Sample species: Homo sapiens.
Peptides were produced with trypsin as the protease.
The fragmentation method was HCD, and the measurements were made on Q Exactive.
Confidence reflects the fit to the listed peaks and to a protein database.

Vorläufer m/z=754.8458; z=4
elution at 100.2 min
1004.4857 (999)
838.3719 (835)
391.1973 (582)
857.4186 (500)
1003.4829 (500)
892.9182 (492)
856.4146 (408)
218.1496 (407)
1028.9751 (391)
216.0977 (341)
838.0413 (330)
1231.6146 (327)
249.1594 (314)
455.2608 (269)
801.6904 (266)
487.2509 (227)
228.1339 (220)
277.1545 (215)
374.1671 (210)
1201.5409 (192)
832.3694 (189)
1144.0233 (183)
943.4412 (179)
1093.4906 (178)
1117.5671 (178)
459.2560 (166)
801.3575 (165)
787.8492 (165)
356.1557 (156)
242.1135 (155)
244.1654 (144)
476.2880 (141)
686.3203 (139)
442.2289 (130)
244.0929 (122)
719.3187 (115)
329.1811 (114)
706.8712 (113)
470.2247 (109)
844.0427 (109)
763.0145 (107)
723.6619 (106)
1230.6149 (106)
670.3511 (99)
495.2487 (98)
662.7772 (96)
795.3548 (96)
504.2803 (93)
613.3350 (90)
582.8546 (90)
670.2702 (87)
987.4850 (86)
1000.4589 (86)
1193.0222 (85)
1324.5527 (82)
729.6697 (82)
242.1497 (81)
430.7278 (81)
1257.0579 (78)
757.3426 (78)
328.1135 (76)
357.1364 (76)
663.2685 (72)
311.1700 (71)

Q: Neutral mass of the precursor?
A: 3015.354 Da, obtained as 4 × (m/z − 1.00728).

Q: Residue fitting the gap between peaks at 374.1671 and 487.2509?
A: A difference of 113.0838 is observed; it matches leucine or isoleucine (L/I), residue mass 113.0841.

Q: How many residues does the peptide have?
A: Number of residues: 27.

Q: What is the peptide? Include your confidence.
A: ASTNIQDTEGNTPLHLAC[+45.9877]DEERVEEAK (99%)

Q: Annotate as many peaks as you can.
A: 218.1496 y2; 430.7278 y7(2+); 495.2487 y8(2+); 1324.5527 y11; 662.7772 y11(2+); 719.3187 y12(2+); 787.8492 y13(2+); 892.9182 y15(2+); 943.4412 y16(2+); 1000.4589 y17(2+); 1028.9751 y18(2+); 686.3203 y18(3+); 1093.4906 y19(2+); 1144.0233 y20(2+); 763.0145 y20(3+); 1201.5409 y21(2+); 801.3575 y21(3+); 844.0427 y22(3+); 374.1671 b4; 487.2509 b5; 329.1811 y3-H2O; 1193.0222 y21-NH3(2+); 1257.0579 y22-NH3(2+); 242.1135 b3-H2O; 356.1557 b4-H2O; 357.1364 b4-NH3; 470.2247 b5-NH3; 459.2560 a5; 801.6904 y21(3+) iso1

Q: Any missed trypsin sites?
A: Cleavage did not occur after R22; the total is 1.

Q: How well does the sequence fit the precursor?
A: We calculate m/z 754.8460, so the error is -0.3 ppm.

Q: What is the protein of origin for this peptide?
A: 26S proteasome non-ATPase regulatory subunit 10 (PSMD10, O75832), residues 163 to 189.